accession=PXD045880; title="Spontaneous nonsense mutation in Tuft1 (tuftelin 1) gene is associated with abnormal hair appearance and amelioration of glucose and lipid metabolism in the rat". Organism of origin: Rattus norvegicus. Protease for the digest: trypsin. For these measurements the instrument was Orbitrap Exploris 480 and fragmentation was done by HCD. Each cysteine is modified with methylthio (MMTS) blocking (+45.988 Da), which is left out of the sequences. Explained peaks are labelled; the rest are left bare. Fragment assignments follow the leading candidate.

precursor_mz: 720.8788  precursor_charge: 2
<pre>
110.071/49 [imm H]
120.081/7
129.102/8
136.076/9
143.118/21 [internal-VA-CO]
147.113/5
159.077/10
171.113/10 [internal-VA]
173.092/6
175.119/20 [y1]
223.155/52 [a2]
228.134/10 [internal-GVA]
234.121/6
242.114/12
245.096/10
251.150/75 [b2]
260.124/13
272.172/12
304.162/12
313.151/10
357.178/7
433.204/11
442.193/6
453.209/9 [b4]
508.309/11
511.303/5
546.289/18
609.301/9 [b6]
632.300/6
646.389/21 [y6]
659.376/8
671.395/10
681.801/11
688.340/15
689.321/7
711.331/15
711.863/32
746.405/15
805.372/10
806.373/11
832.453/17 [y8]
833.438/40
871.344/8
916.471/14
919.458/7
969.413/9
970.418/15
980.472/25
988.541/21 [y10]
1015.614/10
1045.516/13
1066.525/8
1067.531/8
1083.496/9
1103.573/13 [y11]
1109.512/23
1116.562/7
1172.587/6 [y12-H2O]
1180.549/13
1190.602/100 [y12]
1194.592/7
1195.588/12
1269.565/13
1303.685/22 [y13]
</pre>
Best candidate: HLSDGVADSGLTLR (confidence 99%)
Modified residues: none
Formula: C60H101N19O22
Error: +4.3 ppm
Intensity explained: 45%
Bond coverage: 7 of 13
Protein's organism: Rattus norvegicus
Stretches of unproven order: G5-V6, A7-D8, S9-L13